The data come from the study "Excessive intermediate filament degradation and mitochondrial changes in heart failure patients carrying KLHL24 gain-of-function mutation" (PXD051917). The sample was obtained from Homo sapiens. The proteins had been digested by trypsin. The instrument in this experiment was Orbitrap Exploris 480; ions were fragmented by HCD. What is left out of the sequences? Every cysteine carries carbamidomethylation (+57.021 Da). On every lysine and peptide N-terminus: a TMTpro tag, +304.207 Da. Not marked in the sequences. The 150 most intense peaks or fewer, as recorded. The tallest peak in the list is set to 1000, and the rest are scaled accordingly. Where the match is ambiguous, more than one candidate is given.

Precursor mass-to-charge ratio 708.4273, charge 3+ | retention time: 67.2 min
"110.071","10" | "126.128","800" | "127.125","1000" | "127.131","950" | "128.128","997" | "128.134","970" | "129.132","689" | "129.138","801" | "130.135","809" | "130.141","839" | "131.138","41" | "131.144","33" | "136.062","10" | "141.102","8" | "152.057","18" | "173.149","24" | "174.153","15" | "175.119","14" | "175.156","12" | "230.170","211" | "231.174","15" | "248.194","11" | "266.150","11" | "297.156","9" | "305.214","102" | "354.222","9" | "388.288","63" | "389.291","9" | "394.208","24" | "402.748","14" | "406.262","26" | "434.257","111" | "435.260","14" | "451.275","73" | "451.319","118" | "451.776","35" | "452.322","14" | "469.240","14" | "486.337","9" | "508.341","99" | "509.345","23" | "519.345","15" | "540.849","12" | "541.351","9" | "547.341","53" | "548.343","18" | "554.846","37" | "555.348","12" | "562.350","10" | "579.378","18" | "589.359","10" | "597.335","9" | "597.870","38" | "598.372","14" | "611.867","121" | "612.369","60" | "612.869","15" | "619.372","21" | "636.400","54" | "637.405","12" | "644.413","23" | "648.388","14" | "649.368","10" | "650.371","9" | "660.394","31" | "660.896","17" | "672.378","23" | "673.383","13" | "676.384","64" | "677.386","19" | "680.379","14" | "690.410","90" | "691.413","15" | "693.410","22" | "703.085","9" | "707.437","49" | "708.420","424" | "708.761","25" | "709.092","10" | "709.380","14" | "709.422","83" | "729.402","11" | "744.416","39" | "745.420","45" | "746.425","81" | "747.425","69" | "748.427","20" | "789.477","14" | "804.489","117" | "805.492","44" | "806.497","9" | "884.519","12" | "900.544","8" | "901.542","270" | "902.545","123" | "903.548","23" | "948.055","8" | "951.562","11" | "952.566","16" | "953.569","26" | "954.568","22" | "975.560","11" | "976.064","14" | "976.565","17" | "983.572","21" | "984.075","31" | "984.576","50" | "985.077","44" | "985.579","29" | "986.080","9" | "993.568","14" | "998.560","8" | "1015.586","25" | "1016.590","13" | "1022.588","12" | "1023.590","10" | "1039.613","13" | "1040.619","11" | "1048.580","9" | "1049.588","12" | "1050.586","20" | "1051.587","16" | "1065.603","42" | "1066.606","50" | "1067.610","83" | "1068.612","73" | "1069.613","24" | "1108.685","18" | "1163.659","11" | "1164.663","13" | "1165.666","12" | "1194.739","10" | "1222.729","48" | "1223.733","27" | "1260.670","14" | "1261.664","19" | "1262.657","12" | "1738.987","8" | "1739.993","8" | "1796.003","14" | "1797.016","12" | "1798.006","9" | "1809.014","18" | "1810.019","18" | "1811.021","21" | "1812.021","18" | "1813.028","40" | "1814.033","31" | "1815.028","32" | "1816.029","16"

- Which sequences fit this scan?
  EIEKNPPAQGK
Posterior probability: 0.99

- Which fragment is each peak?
  tag reporter 126.128
tag reporter 127.125
tag reporter 127.131
tag reporter 128.128
tag reporter 128.134
tag reporter 129.132
tag reporter 129.138
tag reporter 130.135
tag reporter 130.141
tag reporter 131.138
tag reporter 131.144
internal PPA 266.150
internal PAQ 297.156
whole tag 305.214
y4(2+) 354.222
internal PPAQ 394.208
y5(2+) 402.748
a1 406.262
b1 434.257
b1 13C 435.260
y6(2+) 451.275
y1 451.319
y6(2+) 13C 451.776
y1 13C 452.322
y2 508.341
y2 13C 509.345
a2 519.345
b2 547.341
b2 13C 548.343
b4(2+) 554.846
b4(2+) 13C 555.348
internal EK 562.350
b5(2+) 611.867
b5(2+) 13C 612.369
b5(2+) 13C2 612.869
y3-NH3 619.372
y3 636.400
y3 13C 637.405
a3 648.388
b6(2+) 660.394
b6(2+) 13C 660.896
b3 676.384
b3 13C 677.386
y4-NH3 690.410
y4-NH3 13C 691.413
internal IEKN 789.477
y5 804.489
y5 13C 805.492
y5 13C2 806.497
y6-NH3 884.519
y6 901.542
y6 13C 902.545
y6 13C2 903.548
y7-NH3 998.560
y7 1015.586
y7 13C 1016.590
b4 1108.685
a5 1194.739
b5 1222.729
b5 13C 1223.733

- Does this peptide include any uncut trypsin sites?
  1 missed: after K4.

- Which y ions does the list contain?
  y1, y2, y3, y4, y5, y6 and y7.

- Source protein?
  RNA-binding protein 12 (RBM12, Q9NTZ6), residues 626 to 636.

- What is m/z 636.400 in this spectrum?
  Assignment for m/z 636.400: y3, i.e. the last 3 residues (QGK), charge 1+.